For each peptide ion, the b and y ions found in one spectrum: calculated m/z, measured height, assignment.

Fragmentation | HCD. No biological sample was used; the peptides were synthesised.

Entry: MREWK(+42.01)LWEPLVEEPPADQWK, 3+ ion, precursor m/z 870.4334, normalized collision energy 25
147.113 3 "y1"
333.192 1 "y2"
372.687 2 "y6++"
421.214 35 "y7++"
443.734 1 "b6++"
461.251 2 "y3"
536.773 10 "b7++"
576.278 2 "y4"
601.295 14 "b8++"
649.821 12 "b9++"
656.333 2 "y11++"
704.859 50 "y12++"
706.363 12 "b10++"
744.367 11 "y6"
755.897 12 "b11++"
769.380 2 "y13++"
773.376 8 "b5"
820.419 13 "b12++"
841.420 100 "y7"
862.420 4 "y14++"
884.940 10 "b13++"
886.460 23 "b6"
970.463 17 "y8"
1072.540 20 "b7"
1099.505 38 "y9"
1198.574 17 "y10"
1201.582 60 "b8"
1311.658 2 "y11"
1408.711 19 "y12"
1411.719 11 "b10"
1510.787 7 "b11"
1768.873 4 "b13"

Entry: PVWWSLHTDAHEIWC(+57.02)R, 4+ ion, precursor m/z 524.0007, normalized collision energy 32
175.119 11 "y1"
197.128 34 "b2"
335.150 17 "y2"
383.208 5 "b3"
442.200 17 "y10+++"
444.216 14 "b11+++"
450.711 14 "y6++"
486.229 28 "y7++"
521.229 79 "y3"
543.743 6 "y8++"
570.932 7 "y13+++"
594.267 33 "y9++"
632.958 17 "y14+++"
634.313 48 "y4"
662.796 58 "y10++"
665.820 7 "b11++"
665.981 6 "y15+++"
719.338 15 "y11++"
762.854 75 "y12++"
763.356 100 "y5"
855.894 67 "y13++"
900.414 5 "y6"
971.452 8 "y7"
1086.479 16 "y8"
1187.526 24 "y9"

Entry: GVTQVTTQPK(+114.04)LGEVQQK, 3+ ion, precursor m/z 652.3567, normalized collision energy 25
147.113 7 "y1"
157.097 18 "b2"
202.119 3 "y3++"
258.145 10 "b3"
275.171 7 "y2"
386.203 8 "b4"
485.272 9 "b5"
502.298 5 "y4"
570.822 100 "y9++"
634.852 8 "y10++"
685.375 10 "y11++"
688.362 40 "y6"
727.386 7 "b13++"
735.899 51 "y12++"
776.920 8 "b14++"
785.433 53 "y13++"
801.446 30 "y7"
815.426 5 "b8"
840.949 18 "b15++"
849.463 15 "y14++"
899.987 23 "y15++"
1140.637 48 "y9"

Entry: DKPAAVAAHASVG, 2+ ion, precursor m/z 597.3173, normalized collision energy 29
175.108 6 "y2"
244.129 48 "b2"
262.140 3 "y3"
333.177 3 "y4"
341.182 2 "b3"
412.219 3 "b4"
431.233 14 "b9++"
466.751 23 "b10++"
470.236 14 "y5"
475.756 100 "y11++"
483.256 5 "b5"
510.267 33 "b11++"
539.804 13 "y12++"
541.273 8 "y6"
559.801 11 "b12++"
582.325 5 "b6"
612.310 16 "y7"
653.362 2 "b7"
711.378 11 "y8"
724.399 4 "b8"
782.416 14 "y9"
853.453 10 "y10"
861.458 3 "b9"
932.495 6 "b10"
950.505 78 "y11"
1019.527 2 "b11"

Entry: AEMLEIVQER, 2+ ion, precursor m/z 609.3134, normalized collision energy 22
175.119 6 "y1"
201.087 55 "b2"
304.162 12 "y2"
332.127 58 "b3"
432.220 37 "y3"
443.753 4 "y7++"
445.212 27 "b4"
509.273 47 "y8++"
531.289 62 "y4"
573.795 4 "y9++"
574.254 31 "b5"
644.373 63 "y5"
687.338 19 "b6"
773.415 100 "y6"
786.407 10 "b7"
886.499 49 "y7"
914.465 3 "b8"
1017.540 34 "y8"
1043.508 2 "b9"

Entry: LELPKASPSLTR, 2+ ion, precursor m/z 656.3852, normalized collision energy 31
175.119 6 "y1"
243.134 57 "b2"
276.167 1 "y2"
356.218 7 "b3"
430.253 15 "y8++"
478.780 100 "y9++"
535.322 36 "y10++"
573.336 15 "y5"
599.843 6 "y11++"
652.403 4 "b6"
660.367 23 "y6"
731.405 45 "y7"
739.435 2 "b7"
859.500 14 "y8"
956.552 71 "y9"
1069.636 5 "y10"

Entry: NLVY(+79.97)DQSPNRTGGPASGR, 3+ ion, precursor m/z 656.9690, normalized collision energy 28
228.134 19 "b2"
327.203 9 "b3"
487.262 1 "y5"
535.279 14 "y11++"
578.794 13 "y12++"
601.305 1 "y7"
642.824 15 "y13++"
700.337 13 "y14++"
702.353 2 "y8"
821.852 90 "y15++"
871.386 100 "y16++"
927.928 2 "y17++"